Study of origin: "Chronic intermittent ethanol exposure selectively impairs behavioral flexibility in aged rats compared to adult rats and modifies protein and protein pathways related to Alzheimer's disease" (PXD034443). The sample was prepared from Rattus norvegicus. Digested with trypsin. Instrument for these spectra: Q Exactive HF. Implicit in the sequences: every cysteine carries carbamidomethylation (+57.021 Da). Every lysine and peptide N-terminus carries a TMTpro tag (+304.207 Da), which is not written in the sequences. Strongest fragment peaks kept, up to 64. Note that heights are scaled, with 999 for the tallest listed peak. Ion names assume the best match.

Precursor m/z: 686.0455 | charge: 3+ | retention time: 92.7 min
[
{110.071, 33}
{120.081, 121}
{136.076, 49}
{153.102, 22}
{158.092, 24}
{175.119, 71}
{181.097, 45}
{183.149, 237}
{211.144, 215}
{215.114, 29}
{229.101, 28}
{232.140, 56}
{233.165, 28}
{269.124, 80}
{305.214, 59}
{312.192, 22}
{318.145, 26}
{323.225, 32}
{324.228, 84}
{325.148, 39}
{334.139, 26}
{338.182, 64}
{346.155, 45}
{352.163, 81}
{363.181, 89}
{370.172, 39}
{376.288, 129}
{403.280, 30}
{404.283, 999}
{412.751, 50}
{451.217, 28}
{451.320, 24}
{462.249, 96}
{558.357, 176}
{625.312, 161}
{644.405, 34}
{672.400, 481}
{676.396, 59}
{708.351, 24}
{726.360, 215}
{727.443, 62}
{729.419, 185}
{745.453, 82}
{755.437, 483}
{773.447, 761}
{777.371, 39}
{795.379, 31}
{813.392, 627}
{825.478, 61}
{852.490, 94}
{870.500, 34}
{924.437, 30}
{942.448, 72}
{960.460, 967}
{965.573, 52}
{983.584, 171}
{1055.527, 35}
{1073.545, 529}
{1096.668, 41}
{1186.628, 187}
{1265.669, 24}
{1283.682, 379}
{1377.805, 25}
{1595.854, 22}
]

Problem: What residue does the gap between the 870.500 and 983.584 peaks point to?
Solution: Difference 113.084, in line with leucine or isoleucine (L/I) (residue mass 113.084).

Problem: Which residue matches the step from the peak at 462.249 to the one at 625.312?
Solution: Observed difference: 163.063. Matching residue: tyrosine (Y). Residue mass: 163.063.

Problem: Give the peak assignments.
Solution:
175.119 y1 +R
232.140 y2 +G
363.181 y3 +M
462.249 y4 +V
625.312 y5 +Y
726.360 y6 +T
813.392 y7 +S
960.460 y8 +F
1073.545 y9 +L
1186.628 y10 +L
1283.682 y11 +P
404.283 b1 +V
558.357 b3 +PG
672.400 b4 +N
773.447 b5 +T
870.500 b6 +P
983.584 b7 +L
1096.668 b8 +L
158.092 y1-NH3
215.114 y2-NH3
346.155 y3-NH3
708.351 y6-H2O
795.379 y7-H2O
942.448 y8-H2O
1055.527 y9-H2O
1265.669 y11-H2O
755.437 b5-H2O
852.490 b6-H2O
965.573 b7-H2O
376.288 a1
644.405 a4
745.453 a5
183.149 internal PL-CO
211.144 internal PL
269.124 internal PGN
312.192 internal TPL
324.228 internal PLL
370.172 internal PGNT
451.217 internal STYV
120.081 immonium F
136.076 immonium Y
305.214 intact tag

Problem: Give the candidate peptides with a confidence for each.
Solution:
- VPGNTPLLFSTYVMGR (99%)

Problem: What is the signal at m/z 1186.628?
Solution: Peak at m/z 1186.628, assigned y10: the last 10 residues (LLFSTYVMGR), charge 1+.

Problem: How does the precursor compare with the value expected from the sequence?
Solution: Referenced to the computed m/z of 686.0455, the error is 0.0 ppm.

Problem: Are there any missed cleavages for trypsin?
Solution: Zero missed sites.

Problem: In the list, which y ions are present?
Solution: y1, y2, y3, y4, y5, y6, y7, y8, y9, y10 and y11.